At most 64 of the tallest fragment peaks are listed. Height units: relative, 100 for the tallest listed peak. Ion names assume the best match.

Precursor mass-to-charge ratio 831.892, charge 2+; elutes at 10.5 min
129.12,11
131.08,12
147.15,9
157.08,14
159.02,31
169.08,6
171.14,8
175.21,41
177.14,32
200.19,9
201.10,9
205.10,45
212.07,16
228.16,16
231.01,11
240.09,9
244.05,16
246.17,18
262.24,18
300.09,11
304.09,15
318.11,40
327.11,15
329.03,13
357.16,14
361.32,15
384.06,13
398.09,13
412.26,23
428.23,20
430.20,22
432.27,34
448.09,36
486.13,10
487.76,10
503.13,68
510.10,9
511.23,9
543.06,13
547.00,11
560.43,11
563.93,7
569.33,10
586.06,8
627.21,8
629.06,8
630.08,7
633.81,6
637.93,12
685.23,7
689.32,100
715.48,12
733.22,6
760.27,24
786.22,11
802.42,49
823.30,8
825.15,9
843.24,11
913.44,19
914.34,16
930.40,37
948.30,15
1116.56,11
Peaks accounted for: 175.21: y1 | 304.09: y2 | 432.27: y3 | 503.13: y4 | 689.32: y5 | 802.42: y6 | 930.40: y7 | 1116.56: y9 | 246.17: b3 | 448.09: b5 | 733.22: b8 | 157.08: y1-H2O | 913.44: y7-NH3 | 228.16: b3-H2O | 430.20: b5-H2O | 843.24: b9-H2O | 131.08: a2
Proposed sequence: TGSSDVADQLWAQER
Certainty: 0.99
Alternative assignments: none found
Modified residues: none
Elemental formula: C69H107N21O27
Share of listed intensity explained: 44%
Bond coverage: 10 of 14
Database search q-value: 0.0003

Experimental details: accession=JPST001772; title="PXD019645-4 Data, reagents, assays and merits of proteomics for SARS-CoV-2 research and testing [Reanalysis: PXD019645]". For digestion, trypsin was used. Spectra were acquired on Orbitrap Fusion Lumos. Fragment tolerance: 0.5 m/z.